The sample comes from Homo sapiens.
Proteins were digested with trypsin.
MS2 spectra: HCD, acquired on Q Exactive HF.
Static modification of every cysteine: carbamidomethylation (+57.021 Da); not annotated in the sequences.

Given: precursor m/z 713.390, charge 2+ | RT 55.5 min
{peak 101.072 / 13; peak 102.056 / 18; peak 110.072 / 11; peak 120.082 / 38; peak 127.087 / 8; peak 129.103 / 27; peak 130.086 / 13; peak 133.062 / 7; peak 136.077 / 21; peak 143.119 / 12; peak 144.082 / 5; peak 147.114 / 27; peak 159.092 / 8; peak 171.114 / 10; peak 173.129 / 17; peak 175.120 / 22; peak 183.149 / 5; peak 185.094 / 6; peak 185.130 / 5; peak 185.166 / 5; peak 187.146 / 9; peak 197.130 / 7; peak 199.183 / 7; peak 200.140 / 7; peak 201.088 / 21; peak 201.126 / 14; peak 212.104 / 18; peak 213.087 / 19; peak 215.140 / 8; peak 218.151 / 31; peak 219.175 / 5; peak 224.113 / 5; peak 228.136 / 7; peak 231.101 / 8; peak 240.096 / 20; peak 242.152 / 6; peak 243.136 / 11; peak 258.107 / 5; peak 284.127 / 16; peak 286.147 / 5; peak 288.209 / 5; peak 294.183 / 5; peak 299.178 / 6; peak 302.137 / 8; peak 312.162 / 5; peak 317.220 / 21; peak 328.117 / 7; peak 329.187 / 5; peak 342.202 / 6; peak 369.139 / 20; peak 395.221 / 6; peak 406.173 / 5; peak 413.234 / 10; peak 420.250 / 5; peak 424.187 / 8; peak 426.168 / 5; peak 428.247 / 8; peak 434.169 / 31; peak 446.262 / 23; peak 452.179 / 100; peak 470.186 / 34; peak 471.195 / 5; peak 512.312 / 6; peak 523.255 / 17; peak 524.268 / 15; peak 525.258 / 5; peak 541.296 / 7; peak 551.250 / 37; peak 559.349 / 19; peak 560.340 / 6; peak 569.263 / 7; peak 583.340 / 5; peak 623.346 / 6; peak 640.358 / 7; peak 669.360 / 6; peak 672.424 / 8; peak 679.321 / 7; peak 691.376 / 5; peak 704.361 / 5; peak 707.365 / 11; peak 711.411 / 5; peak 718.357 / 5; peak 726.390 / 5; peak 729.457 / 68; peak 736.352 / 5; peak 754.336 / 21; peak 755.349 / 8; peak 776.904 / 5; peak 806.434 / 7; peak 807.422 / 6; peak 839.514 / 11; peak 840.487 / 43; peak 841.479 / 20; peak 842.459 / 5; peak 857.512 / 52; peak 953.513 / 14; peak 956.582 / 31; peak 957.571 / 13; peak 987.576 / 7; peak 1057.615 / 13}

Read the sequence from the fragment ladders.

The precursor is at m/z 713.390, its charge is 2+, and its neutral mass is 1424.765 Da.

y ladder, read from the C-terminal end, beginning with water plus a proton (19.018):
y1 147.114: +128.096 = K
y2 218.151: +71.037 = A
y3 317.220: +99.069 = V
y4 446.262: +129.042 = E
y5 559.349: +113.087 = L/I
y6 672.424: +113.075 = L/I
y7 729.457: +57.033 = G
y8 857.512: +128.055 = Q
y9 956.582: +99.070 = V
y10 1057.615: +101.033 = T
Spacing between the final y ion and MH+: 368.16 = a gap (residues unknown)

b series read N-terminus first; origin at a proton (1.007):
b? 240.096: +239.089 = a gap (residues unknown)
b? 369.139: +129.043 = E
b? 470.186: +101.047 = T
b? 569.263: +99.077 = V
b? 754.336: +185.073 = tentatively A + N, or G + Q, order unknown

Putting the steps together: (239.089 Da)ETVQGLLEVAK. This is not a full sequence. L stands for leucine or isoleucine, which have the same mass.

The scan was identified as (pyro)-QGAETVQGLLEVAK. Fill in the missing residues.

(pyro)-QGA accounts for the 239.089 gap (calc. 239.091).
Peptide mass: 1424.751 Da (calculated).

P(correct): 0.99
Peak identities: y1 147.114, y2 218.151, y3 317.220, y4 446.262, y5 559.349, y6 672.424, y7 729.457, y8 857.512, y9 956.582, y10 1057.615, b3 240.096, b4 369.139, b5 470.186, b6 569.263, b8 754.336, y1-18 129.103, y1-17 130.086, y2-18 200.140, y2-17 201.126, y4-18 428.247, y8-18 839.514, y8-17 840.487, y8-18^2+ 420.250, b5-18 452.179, b6-18 551.250, a3 212.104, internal GL-28 143.119, internal GL 171.114, internal AE 201.088, internal LE-28 215.140, internal VQ 228.136, internal LE 243.136, internal AET-18 284.127, internal AET 302.137, internal LEV 342.202, imm(Q) 101.072, imm(E) 102.056